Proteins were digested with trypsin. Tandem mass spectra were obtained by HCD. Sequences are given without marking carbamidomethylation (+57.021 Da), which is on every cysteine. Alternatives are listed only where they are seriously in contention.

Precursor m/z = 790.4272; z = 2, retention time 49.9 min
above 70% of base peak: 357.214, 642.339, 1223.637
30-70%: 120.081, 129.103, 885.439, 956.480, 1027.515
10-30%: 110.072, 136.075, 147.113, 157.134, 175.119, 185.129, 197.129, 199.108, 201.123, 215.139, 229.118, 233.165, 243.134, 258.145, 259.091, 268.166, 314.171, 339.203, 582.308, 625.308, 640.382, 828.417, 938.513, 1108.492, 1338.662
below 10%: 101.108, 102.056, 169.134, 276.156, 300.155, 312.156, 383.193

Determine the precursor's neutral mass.
Result 1578.840 Da; calc: (m/z − 1.00728) × 2.

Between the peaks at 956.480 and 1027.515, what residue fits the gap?
They sit 71.035 apart, and that matches alanine (A) (residue mass 71.037).

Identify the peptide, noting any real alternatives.
KLDPVAAGWPPCLR (confidence 0.99)

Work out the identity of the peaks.
101.11 = a1; 169.13 = int PV-28; 175.12 = y1; 197.13 = int PV; 201.12 = int LD-28; 229.12 = int LD; 268.17 = int PVA; 312.16 = int DPV; 339.20 = b3-18; 357.21 = b3; 383.19 = int DPVA; 582.31 = int PVAAGW; 625.31 = y5-17; 642.34 = y5; 828.42 = y6; 885.44 = y7; 938.51 = b9; 956.48 = y8; 1027.52 = y9; 1223.64 = y11; 1338.66 = y12